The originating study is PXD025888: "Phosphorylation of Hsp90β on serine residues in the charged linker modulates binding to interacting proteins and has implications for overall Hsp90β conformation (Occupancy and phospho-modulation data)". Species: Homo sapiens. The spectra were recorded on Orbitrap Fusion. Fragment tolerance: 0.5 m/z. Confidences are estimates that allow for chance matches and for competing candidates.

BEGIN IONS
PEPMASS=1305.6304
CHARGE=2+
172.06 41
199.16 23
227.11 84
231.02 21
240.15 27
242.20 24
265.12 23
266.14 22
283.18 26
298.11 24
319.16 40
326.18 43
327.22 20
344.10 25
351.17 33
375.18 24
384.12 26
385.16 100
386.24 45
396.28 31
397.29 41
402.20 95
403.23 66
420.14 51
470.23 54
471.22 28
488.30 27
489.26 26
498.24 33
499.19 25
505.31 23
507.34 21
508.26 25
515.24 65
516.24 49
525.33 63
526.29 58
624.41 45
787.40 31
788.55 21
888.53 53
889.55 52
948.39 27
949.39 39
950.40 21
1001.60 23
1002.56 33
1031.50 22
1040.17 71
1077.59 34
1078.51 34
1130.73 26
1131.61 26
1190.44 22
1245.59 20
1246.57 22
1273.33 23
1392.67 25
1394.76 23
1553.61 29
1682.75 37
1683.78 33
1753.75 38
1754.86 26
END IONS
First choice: GNFTLPEVAEC(cam)FDEITYVELQK(+8) (prob. 99%)
Molecular formula: C111[13C]6H176N24[15N]2O39S | Share of listed intensity explained: 31% | Backbone bonds with an ion: 13 of 21 | Observed mass: 2609.246 Da | Order not fixed by the main ion series: G1-N2, L5-C11, Q21-K22
Annotation: 402.20: b4-H2O, 515.24: b5-H2O, 525.33: y4, 888.53: y7, 420.14: b4, 624.41: y5, 172.06: b2, 319.16: b3, 787.40: y6, 396.28: y3, 1130.73: y9, 283.18: y2, 1392.67: y11, 508.26: y4-NH3, 1001.60: y8, 265.12: y2-H2O, 505.31: a5, 507.34: y4-H2O, 1245.59: y10